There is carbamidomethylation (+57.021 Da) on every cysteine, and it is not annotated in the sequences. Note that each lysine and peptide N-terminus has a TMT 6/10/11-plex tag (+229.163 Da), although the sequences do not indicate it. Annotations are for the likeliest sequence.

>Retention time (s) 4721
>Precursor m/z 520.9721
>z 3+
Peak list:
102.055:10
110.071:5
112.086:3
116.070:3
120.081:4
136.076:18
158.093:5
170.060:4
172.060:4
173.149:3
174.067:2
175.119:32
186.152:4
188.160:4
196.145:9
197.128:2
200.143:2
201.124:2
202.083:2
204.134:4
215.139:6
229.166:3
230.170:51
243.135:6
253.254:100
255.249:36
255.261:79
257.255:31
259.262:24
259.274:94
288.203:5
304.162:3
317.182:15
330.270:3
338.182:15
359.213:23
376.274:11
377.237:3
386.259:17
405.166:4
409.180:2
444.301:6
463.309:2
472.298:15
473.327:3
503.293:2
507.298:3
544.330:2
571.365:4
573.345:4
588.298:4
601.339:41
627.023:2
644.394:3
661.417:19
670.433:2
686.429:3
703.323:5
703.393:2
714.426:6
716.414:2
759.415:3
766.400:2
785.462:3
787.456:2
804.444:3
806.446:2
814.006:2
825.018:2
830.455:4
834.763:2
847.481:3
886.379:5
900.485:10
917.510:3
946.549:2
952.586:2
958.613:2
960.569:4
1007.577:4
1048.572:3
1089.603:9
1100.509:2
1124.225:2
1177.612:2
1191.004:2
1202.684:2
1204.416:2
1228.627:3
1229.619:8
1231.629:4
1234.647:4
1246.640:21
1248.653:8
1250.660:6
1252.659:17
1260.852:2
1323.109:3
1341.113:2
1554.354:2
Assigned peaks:
230.17 → intact tag
601.34 → b3+
175.12 → y1+
359.21 → b1+
661.42 → y3+
472.30 → b2+
102.06 → immonium E
900.49 → b6+
1089.60 → y7+
714.43 → b4+
444.30 → a2+
158.09 → y1-NH3+
960.57 → y6+
830.46 → y5-NH3+
573.35 → a3+
759.42 → y4-NH3+
847.48 → y5+
112.09 → immonium R-NH3
686.43 → a4+
304.16 → y2+
644.39 → y3-NH3+
785.46 → b5+
544.33 → int(ADK)
1202.68 → y8+
Ranking:
1. EIELADKER, 99%
Elemental formula: C62[13C]8H119N15[15N]2O22 | Calculated mass: 1559.8925 Da | Precursor error: +1.3 ppm | Bond coverage: 8 of 8 | Protein match: STE20-like kinase (MGAL_10B065022, A0A8B6CCH4) | Residues: 960-968 | Species: Mytilus galloprovincialis | Precursor neutral mass: 1559.894 Da

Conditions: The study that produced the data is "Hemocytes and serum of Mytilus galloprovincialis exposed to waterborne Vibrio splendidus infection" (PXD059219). Sample source (organism): Mytilus galloprovincialis. Sample conditions: run type: fraction series; material: hemocytes; tmt mix: 5 control and 5 Vibrio splendidus infected pools; fraction: high pH fraction 3. The proteins had been digested by trypsin. Recorded on LTQ Orbitrap Elite.